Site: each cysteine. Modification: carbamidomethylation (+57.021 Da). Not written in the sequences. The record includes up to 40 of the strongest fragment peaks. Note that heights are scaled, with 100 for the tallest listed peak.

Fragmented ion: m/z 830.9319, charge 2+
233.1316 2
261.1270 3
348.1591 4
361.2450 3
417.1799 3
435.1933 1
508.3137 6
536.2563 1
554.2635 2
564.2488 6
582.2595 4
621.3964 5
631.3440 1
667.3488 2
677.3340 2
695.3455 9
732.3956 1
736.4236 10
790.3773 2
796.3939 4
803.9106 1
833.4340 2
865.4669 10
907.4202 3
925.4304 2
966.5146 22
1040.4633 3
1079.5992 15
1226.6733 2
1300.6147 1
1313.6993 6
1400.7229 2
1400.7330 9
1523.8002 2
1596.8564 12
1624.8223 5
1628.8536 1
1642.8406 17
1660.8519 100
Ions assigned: prec+ at 1660.8519, y7+ at 966.5146, y8+ at 1079.5992, y6+ at 865.4669, y5+ at 736.4236, y11+ at 1400.7330, b6+ at 695.3455, y3+ at 508.3137, b5-H2O+ at 564.2488, y10+ at 1313.6993, y4+ at 621.3964, b5+ at 582.2595, b7+ at 796.3939, b3+ at 348.1591, b2+ at 261.1270, b9+ at 1040.4633, b4-H2O+ at 417.1799, b8-H2O+ at 907.4202, y2+ at 361.2450, y9+ at 1226.6733, b8+ at 925.4304, a2+ at 233.1316, a6+ at 667.3488, a5+ at 554.2635, b6-H2O+ at 677.3340, b4+ at 435.1933, b6-CH4SO+ at 631.3440, b11+ at 1300.6147, b7-CH4SO+ at 732.3956
Plausible peptides:
  M[Oxidation]LSSFLTEDLFK[hydroxyisobutyryl]K 90%
Matched intensity: 84%
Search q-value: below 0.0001
Source protein: Aminopeptidase N (Anpep, P97449)
Residues the ladder does not order: M1-L2, K12-K13

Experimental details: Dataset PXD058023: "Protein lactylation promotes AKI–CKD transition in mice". Organism: Mus musculus. Conditions of this sample: material: kidney. Enzyme: trypsin. Analysis was carried out on timsTOF Pro. Peaks come from MaxQuant's processed lists, in which most multiply charged fragments are given as 1+.